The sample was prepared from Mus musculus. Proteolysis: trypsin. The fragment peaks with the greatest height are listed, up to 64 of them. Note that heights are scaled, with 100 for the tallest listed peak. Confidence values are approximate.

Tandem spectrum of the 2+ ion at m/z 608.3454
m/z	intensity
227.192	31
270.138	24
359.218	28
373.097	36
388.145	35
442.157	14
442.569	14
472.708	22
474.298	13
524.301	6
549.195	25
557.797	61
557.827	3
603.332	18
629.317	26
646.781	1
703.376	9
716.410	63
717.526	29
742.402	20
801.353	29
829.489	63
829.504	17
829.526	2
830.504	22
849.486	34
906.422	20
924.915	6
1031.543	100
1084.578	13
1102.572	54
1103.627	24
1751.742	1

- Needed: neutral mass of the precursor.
  Take the m/z, subtract 1.00728, multiply what remains by 2, and you get 1214.676 Da.

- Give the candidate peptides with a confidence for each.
  #1 LASDLLEWIR - 99%

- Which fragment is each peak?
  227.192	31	?
270.138	24	?
359.218	28	?
373.097	36	?
388.145	35	?
442.157	14	?
442.569	14	?
472.708	22	?
474.298	13	?
524.301	6	?
549.195	25	?
557.797	61	?
557.827	3	?
603.332	18	y4
629.317	26	?
646.781	1	?
703.376	9	?
716.410	63	y5
717.526	29	?
742.402	20	b7
801.353	29	?
829.489	63	y6
829.504	17	?
829.526	2	?
830.504	22	?
849.486	34	?
906.422	20	?
924.915	6	?
1031.543	100	y8
1084.578	13	y9-H2O
1102.572	54	y9
1103.627	24	?
1751.742	1	?